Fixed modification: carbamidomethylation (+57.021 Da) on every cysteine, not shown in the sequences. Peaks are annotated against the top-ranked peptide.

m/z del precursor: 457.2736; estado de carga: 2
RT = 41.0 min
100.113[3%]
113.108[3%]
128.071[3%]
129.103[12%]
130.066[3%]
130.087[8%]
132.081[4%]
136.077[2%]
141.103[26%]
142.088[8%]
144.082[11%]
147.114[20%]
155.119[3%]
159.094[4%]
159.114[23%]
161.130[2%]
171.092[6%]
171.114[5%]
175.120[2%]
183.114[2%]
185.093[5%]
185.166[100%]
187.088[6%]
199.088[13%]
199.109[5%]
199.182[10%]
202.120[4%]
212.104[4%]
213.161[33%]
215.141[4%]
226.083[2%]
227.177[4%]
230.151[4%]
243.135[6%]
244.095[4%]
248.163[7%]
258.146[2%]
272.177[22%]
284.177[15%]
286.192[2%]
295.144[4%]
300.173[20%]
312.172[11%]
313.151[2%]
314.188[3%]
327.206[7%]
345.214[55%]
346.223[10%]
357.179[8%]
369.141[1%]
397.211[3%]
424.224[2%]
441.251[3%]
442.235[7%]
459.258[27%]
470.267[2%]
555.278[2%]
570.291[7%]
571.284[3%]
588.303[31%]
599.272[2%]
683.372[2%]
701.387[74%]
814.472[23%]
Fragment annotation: 129.10 y1-18 | 130.09 y1-17 | 147.11 y1 | 171.11 internal PT-28 | 185.17 a2 | 199.11 internal PT | 199.18 internal LI-28 | 212.10 internal NP | 213.16 b2 | 215.14 internal IE-28 | 226.08 internal EN-18 | 227.18 internal LI | 230.15 y2-18 | 243.14 internal IE | 244.10 internal EN | 248.16 y2 | 295.14 internal NPT-18 | 313.15 internal NPT | 327.21 y3-18 | 345.21 y3 | 357.18 internal IEN | 441.25 y4-18 | 442.24 y4-17 | 459.26 y4 | 470.27 internal LIEN | 570.29 y5-18 | 588.30 y5 | 683.37 y6-18 | 701.39 y6 | 814.47 y7
Likeliest peptide: VLIENPTK, probability 99%
PTMs: none
Elemental formula: C41H72N10O13
Monoisotopic mass: 912.5280 Da
Precursor error: +5.0 ppm
Cleavages seen: 7 of 7
Taxon: Candida albicans
Measured neutral mass: 912.533 Da

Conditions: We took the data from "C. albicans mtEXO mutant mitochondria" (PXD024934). The sample was obtained from Candida albicans. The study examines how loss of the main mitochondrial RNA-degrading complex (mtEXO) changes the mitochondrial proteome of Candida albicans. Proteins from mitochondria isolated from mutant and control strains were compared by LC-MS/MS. Protease: trypsin. Instrument and fragmentation method: LTQ Orbitrap Elite, HCD.